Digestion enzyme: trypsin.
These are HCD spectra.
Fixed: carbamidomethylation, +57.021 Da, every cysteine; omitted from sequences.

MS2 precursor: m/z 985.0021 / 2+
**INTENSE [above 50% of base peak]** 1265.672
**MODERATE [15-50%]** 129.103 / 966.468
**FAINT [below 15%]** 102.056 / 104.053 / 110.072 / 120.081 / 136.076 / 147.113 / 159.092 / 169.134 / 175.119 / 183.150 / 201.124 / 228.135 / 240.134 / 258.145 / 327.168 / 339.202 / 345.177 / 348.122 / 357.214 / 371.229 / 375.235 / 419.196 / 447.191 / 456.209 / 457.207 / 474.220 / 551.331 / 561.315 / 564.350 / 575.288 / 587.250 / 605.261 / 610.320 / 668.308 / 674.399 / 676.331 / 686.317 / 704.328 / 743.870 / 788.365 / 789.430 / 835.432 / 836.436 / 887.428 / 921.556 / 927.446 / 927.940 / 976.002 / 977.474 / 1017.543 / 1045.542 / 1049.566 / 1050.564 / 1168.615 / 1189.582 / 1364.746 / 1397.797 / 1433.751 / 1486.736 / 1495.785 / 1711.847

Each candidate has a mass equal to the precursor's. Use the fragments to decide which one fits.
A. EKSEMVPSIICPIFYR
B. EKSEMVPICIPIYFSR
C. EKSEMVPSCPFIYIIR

Candidate C, EKSEMVPSCPFIYIIR.

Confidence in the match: 99%
Annotation:
1265.672 y_10
240.134 b_2-H2O
686.317 b_6-H2O
704.328 b_6
175.119 y_1
1364.746 y_11
120.081 immonium F
258.145 b_2
348.122 int(SEM)
447.191 int(SEMV)
1495.785 y_12
587.250 b_5-H2O
676.331 a_6
921.556 y_7
474.220 b_4
456.209 b_4-H2O
564.350 y_4
605.261 b_5
976.002 prec-H2O²⁺
1168.615 y_9
1711.847 y_14
345.177 b_3
327.168 b_3-H2O
136.076 immonium Y
104.053 immonium M
102.056 a_1